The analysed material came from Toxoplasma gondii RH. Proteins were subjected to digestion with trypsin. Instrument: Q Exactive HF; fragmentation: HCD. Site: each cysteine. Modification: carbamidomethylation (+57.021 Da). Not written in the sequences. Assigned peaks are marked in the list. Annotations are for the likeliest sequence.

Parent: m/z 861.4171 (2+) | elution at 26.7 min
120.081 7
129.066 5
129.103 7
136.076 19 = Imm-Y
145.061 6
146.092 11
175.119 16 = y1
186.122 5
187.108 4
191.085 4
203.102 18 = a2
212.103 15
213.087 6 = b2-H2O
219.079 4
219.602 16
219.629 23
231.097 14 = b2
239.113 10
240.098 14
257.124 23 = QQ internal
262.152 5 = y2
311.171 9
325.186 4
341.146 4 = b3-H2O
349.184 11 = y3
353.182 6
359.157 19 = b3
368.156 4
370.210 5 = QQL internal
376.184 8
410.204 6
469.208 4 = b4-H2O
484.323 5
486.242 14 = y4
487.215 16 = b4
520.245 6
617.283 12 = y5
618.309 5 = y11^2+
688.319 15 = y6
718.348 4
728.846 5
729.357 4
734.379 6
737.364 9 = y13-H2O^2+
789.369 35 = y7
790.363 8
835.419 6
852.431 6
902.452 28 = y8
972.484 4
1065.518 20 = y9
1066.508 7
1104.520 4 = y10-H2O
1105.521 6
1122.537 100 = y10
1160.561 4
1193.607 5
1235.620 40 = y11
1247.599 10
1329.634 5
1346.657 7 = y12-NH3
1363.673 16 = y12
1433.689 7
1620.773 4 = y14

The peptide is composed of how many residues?
Residue count: 15.

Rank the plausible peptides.
TEQQLGYLTAMHSSR
Confidence: near certain, 99%

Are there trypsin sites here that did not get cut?
The peptide contains none.

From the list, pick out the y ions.
y1, y2, y3, y4, y5, y6, y7, y8, y9, y10, y11, y12 and y14.